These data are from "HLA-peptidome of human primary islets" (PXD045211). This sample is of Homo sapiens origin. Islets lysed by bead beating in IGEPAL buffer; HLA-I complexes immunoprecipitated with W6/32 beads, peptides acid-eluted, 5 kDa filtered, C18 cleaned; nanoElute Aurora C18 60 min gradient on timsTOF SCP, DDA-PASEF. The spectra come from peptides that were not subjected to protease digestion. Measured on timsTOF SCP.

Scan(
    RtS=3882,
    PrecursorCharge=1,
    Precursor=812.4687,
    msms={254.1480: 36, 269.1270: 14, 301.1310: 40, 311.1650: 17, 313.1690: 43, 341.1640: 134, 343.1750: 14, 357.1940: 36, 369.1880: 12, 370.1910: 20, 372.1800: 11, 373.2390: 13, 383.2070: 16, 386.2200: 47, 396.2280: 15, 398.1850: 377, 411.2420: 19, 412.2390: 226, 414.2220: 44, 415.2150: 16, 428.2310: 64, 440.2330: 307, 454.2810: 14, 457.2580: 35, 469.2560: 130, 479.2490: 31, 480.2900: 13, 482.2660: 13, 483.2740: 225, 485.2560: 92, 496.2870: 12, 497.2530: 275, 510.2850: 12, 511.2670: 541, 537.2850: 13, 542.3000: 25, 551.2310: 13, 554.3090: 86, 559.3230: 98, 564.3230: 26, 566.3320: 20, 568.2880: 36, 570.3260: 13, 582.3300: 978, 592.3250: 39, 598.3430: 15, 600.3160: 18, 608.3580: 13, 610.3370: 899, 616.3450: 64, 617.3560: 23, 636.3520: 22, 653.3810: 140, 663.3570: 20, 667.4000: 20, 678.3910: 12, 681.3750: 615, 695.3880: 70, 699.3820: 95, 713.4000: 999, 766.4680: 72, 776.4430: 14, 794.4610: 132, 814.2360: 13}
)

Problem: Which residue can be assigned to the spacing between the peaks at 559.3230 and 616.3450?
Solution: The peaks are 57.0220 apart, matching glycine (G) with residue mass 57.0215.

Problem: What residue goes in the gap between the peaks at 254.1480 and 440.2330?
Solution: Observed 186.0850, residue mass 186.0793, matched to tryptophan (W).

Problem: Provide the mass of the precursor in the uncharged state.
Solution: 811.461 Da, calculated as (m/z − 1.00728) × 1.

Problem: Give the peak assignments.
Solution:
- 373.2390: y4
- 559.3230: y5 +W
- 616.3450: y6 +G
- 713.4000: y7 +P
- 254.1480: b3 +VPG
- 440.2330: b4 +W
- 497.2530: b5 +G
- 610.3370: b6 +I
- 681.3750: b7 +A
- 479.2490: b5-H2O
- 592.3250: b6-H2O
- 663.3570: b7-H2O
- 412.2390: a4
- 469.2560: a5
- 653.3810: a7
- 794.4610: parent-H2O
- 301.1310: internal GWG
- 341.1640: internal PGW
- 357.1940: internal WGI
- 398.1850: internal PGWG
- 428.2310: internal WGIA
- 511.2670: internal PGWGI
- 617.3560: y6 isotope

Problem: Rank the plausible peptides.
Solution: VPGWGIAL
Probability: 99%
Also possible: none

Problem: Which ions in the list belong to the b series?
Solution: b3, b4, b5, b6 and b7.

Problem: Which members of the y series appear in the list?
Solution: y4, y5, y6 and y7.

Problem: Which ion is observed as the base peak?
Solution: mz=713.4000; ion=y7; description=the last 7 residues (PGWGIAL), charge 1+